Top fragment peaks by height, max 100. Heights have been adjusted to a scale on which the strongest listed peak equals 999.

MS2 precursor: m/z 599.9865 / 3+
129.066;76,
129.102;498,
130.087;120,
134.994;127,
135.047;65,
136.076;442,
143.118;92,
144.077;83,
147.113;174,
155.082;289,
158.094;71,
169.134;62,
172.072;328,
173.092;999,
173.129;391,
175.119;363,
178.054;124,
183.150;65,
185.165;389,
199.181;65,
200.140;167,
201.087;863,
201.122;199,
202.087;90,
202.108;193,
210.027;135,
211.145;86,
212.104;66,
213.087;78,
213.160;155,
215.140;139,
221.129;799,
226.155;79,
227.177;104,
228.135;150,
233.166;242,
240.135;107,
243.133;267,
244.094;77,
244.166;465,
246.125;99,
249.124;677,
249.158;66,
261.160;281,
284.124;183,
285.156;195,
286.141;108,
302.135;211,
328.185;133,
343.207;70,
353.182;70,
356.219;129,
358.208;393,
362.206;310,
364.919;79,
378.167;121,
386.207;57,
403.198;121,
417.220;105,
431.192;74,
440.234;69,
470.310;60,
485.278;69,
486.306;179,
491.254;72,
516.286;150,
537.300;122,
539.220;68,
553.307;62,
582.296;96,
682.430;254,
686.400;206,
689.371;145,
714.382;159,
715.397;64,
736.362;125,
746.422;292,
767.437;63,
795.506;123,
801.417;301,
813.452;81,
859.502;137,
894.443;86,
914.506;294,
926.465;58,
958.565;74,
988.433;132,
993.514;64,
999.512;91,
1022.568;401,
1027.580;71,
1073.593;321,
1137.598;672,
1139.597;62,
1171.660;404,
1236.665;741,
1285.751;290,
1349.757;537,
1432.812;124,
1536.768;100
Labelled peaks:
129.102	y1-H2O
130.087	y1-NH3
136.076	immonium Y
147.113	y1
173.092	a2
201.087	b2
226.155	y2-H2O
244.166	y2
284.124	b3-H2O
302.135	b3
328.185	LVD internal
358.208	y3
362.206	TFL internal
378.167	ETF internal
431.192	b4-H2O
486.306	y4
539.220	DYLM(+15.99) internal
746.422	y6
795.506	y7-CH4SO
859.502	y7
1022.568	y8
1073.593	y9-CH4SO
1137.598	y9
1236.665	y10
1285.751	y11-CH4SO
1349.757	y11
1432.812	y12-CH4SO
1536.768	b13-H2O
First choice: AETFLVDYLM(+15.99)LKNPK - 0.99
PTMs: oxidation on M10; Elemental formula: C83H132N18O24S; Monoisotopic mass: 1796.9383 Da; Matched intensity: 45%; Cleavages seen: 12 of 14; Protein: Malate dehydrogenase, peroxisomal (MDH3, P32419); Species: Saccharomyces cerevisiae; Precursor neutral mass: 1796.938 Da

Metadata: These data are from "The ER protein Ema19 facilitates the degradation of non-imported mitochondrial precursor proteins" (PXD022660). The study covers Chlamydomonas reinhardtii and Saccharomyces cerevisiae. The study asks how the ER membrane protein Ema19 affects the fate of mitochondrial precursor proteins that fail to be imported in yeast. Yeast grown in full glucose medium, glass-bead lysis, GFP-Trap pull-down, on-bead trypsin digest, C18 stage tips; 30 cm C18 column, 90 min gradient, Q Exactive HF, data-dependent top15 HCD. Recorded for this sample: material: cell lysate; medium: full medium with 2% glucose; extract: GFP-Trap co-immunoprecipitation, on-bead tryptic digest. Protease for the digest: trypsin. The instrument was Q Exactive HF. Note that fragments of known charge are reported as if singly charged.